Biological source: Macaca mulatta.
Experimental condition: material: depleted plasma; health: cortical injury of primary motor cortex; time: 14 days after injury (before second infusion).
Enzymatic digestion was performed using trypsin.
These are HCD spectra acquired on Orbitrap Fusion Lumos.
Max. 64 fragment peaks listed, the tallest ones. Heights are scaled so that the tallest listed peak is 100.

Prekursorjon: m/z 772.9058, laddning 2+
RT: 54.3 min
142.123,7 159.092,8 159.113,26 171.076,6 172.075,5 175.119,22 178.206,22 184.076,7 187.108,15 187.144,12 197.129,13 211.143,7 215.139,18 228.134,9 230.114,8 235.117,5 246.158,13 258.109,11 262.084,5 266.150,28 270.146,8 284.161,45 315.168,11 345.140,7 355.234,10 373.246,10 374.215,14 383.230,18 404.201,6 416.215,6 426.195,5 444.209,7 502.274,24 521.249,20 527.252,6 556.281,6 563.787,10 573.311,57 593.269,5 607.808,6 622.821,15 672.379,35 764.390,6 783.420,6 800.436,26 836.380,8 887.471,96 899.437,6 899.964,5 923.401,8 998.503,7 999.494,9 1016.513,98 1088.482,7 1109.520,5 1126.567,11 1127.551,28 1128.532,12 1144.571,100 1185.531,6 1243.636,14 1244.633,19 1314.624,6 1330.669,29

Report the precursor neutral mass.
Mass (neutral) 1543.797 Da, computed as (m/z − 1.00728) × 2.

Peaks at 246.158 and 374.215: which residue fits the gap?
They sit 128.057 apart, and that matches glutamine (Q) (residue mass 128.059).

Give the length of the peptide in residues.
Residues: 14.

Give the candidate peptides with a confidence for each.
LTSVQESQVAQQAR
Est. probability: 99%
Next best: none in contention

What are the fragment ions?
1144.571	y10
1016.513	y9
887.471	y8
573.311	y5
284.161	b3-H2O
672.379	y6
1330.669	y12
1127.551	y10-NH3
159.113	int SV-CO
800.436	y7
502.274	y4
175.119	y1
1244.633	y11 isotope
215.139	b2
383.230	b4-H2O
187.108	int SV
374.215	y3
1243.636	y11
246.158	y2
197.129	b2-H2O
187.144	a2
258.109	int QE
315.168	int SVQ
1126.567	y10-H2O
563.787	y10-H2O²⁺
999.494	y9-NH3
228.134	int VQ
230.114	int QE-CO
444.209	int SVQE
345.140	int QES
998.503	y9-H2O
556.281	y5-NH3
416.215	int TSVQ
764.390	prec-NH3²⁺

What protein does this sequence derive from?
Apolipoprotein C-III (A0A5F8AAQ7), residues 65 to 78; the same sequence is also encoded elsewhere (other genes: 1).

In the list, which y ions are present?
y1, y2, y3, y4, y5, y6, y7, y8, y9, y10, y11 and y12.